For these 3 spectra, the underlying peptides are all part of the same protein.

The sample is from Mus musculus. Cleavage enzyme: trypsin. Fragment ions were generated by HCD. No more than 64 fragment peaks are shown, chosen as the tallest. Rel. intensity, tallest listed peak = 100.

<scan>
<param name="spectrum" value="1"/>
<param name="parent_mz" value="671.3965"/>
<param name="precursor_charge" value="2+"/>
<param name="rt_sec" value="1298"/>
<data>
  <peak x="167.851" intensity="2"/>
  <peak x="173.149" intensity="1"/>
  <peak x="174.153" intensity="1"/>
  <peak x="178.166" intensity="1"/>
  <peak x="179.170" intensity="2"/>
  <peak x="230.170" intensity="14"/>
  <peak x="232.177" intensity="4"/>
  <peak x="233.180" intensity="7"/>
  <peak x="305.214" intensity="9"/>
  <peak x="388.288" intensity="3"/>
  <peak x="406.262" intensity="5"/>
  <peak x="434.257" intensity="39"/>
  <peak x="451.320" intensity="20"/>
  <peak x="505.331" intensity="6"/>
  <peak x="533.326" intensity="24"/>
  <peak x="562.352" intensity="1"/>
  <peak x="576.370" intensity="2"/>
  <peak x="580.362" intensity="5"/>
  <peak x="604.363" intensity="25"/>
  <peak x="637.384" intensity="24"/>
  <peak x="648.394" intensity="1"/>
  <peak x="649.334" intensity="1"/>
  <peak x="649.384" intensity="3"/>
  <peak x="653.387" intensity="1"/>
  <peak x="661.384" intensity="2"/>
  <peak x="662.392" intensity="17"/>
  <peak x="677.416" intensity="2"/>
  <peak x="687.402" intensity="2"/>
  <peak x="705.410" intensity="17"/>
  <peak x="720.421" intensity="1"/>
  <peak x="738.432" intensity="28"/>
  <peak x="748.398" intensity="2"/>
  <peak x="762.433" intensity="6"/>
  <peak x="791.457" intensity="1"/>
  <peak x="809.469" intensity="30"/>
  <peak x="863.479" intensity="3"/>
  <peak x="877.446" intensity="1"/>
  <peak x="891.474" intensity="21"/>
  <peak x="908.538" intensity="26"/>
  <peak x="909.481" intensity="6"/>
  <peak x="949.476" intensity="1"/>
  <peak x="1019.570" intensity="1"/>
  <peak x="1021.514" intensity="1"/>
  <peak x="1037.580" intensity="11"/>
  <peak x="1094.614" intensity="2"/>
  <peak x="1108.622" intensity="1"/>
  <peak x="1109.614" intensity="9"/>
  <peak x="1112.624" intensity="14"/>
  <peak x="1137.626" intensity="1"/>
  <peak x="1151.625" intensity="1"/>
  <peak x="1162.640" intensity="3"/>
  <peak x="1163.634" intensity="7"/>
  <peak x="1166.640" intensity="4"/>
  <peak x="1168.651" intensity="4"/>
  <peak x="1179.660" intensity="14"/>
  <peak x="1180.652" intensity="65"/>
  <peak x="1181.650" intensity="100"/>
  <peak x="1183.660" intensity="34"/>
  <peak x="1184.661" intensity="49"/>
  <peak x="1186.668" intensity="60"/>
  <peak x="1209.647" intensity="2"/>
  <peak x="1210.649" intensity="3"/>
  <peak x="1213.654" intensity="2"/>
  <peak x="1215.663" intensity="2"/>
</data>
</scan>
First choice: (+304.21)-EVATGEK(+304.21) [99%]
Fragment matches:
- y1+, 451.32
- y2+, 580.36
- y3+, 637.38
- y4+, 738.43
- y5+, 809.47
- y6+, 908.54
- b1+, 434.26
- b2+, 533.33
- b3+, 604.36
- b4+, 705.41
- b5+, 762.43
- b6+, 891.47
- y2-H2O+, 562.35
- y4-H2O+, 720.42
- y5-H2O+, 791.46
- b4-H2O+, 687.40
- a1+, 406.26
- a2+, 505.33
- a3+, 576.37
- a4+, 677.42
- a6+, 863.48
- p-H2O++, 662.39
- intact tag, 305.21

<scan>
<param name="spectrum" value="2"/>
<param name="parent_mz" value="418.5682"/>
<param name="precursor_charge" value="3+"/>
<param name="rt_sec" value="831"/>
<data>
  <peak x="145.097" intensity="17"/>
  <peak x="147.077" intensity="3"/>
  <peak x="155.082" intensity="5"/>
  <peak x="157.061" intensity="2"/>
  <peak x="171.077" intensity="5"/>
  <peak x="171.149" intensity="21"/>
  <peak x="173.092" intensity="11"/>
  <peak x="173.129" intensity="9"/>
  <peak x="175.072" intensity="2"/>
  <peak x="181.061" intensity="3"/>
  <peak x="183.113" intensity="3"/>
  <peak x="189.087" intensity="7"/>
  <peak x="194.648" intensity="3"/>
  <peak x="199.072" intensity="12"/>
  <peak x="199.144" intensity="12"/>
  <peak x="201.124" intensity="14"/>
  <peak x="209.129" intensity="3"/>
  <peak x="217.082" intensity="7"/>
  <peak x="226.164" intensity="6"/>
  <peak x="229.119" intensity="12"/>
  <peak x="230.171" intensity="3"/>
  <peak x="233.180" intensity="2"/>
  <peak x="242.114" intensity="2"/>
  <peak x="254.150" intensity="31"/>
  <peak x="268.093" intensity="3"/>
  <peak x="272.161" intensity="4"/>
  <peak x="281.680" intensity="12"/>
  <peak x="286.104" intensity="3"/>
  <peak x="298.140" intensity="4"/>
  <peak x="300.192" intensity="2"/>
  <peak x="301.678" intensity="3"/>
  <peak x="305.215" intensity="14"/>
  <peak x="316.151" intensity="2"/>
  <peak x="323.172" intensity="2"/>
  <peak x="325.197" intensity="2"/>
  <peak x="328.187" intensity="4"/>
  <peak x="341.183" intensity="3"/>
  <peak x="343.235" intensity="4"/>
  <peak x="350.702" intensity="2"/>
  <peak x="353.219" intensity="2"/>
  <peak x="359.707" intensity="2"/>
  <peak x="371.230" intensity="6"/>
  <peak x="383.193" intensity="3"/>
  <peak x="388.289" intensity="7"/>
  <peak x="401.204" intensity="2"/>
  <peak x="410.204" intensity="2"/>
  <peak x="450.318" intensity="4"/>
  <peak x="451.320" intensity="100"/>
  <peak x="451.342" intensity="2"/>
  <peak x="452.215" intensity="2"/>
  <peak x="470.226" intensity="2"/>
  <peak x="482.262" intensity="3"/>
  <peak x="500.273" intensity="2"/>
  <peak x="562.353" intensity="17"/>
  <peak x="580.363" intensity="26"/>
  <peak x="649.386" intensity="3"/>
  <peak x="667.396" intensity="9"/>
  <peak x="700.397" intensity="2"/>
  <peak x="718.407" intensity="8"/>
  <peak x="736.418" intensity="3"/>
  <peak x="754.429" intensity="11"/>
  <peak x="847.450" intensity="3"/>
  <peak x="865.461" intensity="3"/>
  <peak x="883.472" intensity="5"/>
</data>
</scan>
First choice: ATVVESSEK(+304.21) [99%]
Fragment matches:
- y1+, 451.32
- y1++, 226.16
- y2+, 580.36
- y3+, 667.40
- y4+, 754.43
- y5+, 883.47
- y6+++, 328.19
- b2+, 173.09
- b3+, 272.16
- b4+, 371.23
- b5+, 500.27
- y2-H2O+, 562.35
- y2-H2O++, 281.68
- y3-H2O+, 649.39
- y3-H2O++, 325.20
- y4-H2O+, 736.42
- y5-H2O+, 865.46
- b2-H2O+, 155.08
- b3-H2O+, 254.15
- b4-H2O+, 353.22
- b5-H2O+, 482.26
- a2+, 145.10
- a4+, 343.24
- internal SS-CO, 147.08
- internal SS-H2O, 157.06
- internal VV-CO, 171.15
- internal TV-CO, 173.13
- internal SS, 175.07
- internal TV-H2O, 183.11
- internal ES-CO, 189.09
- internal ES-H2O, 199.07
- internal VV, 199.14
- internal TV, 201.12
- internal ES, 217.08
- internal VE, 229.12
- internal VES-H2O, 298.14
- internal TVV, 300.19
- internal VES, 316.15
- intact tag, 305.22

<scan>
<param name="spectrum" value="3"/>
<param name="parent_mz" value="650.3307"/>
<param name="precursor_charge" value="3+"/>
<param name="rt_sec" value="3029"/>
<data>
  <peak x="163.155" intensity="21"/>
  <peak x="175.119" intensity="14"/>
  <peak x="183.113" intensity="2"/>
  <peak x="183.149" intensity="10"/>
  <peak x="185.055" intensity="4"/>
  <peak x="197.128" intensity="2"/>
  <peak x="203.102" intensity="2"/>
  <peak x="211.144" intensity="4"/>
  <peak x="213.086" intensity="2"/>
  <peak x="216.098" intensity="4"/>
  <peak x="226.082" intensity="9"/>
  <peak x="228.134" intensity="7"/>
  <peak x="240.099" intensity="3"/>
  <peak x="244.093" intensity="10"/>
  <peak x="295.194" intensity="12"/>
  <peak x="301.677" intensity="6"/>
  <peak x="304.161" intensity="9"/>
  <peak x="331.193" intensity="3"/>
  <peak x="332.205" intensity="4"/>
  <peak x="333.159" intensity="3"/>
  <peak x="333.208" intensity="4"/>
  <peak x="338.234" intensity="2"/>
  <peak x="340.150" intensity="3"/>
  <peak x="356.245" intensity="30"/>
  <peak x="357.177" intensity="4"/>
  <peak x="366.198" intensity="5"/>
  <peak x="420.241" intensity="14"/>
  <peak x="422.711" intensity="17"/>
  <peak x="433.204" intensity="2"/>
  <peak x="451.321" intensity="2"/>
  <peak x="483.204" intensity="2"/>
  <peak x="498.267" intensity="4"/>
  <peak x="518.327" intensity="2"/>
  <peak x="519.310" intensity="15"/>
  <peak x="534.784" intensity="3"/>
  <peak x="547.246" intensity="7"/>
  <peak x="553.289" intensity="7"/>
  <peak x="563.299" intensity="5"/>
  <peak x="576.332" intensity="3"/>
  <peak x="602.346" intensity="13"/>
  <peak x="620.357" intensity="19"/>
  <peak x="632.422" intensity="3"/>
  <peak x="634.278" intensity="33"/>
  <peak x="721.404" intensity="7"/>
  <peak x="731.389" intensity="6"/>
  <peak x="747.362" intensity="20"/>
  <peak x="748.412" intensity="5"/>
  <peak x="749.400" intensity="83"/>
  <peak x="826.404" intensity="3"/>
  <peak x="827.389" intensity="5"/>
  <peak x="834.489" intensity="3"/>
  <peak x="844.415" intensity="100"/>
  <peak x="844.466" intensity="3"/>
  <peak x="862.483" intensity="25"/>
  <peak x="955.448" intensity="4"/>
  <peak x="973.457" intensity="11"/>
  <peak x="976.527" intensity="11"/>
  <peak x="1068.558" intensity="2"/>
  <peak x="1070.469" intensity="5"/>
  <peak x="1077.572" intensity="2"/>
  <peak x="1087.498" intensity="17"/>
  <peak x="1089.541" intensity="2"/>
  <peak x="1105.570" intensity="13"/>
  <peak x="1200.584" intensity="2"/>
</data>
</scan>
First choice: (+304.21)-N(+0.98)VTELNEPLSNEER [99%]
Fragment matches:
- y1+, 175.12
- y2+, 304.16
- y3+, 433.20
- y4+, 547.25
- y5+, 634.28
- y6+, 747.36
- y7+, 844.42
- y7++, 422.71
- y8+, 973.46
- y9+, 1087.50
- y10+, 1200.58
- b1+, 420.24
- b2+, 519.31
- b3+, 620.36
- b4+, 749.40
- b5+, 862.48
- b6+, 976.53
- b7+, 1105.57
- y7-H2O+, 826.40
- y7-NH3+, 827.39
- y8-H2O+, 955.45
- y9-NH3+, 1070.47
- b3-H2O+, 602.35
- b4-H2O+, 731.39
- b5-H2O+, 844.47
- a4+, 721.40
- a5+, 834.49
- a7+, 1077.57
- internal PL-CO, 183.15
- internal PL, 211.14
- internal NE-CO, 216.10
- internal NE-H2O, 226.08
- internal LN, 228.13
- internal NE, 244.09
- internal ELN, 357.18

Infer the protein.
14-3-3 protein gamma (Ywhag, P61982).

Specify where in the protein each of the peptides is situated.
NVTELNEPLSNEER (29-42), EVATGEK (136-142), ATVVESSEK (144-152).

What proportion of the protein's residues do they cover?
30 of the 247 residues, or 12%.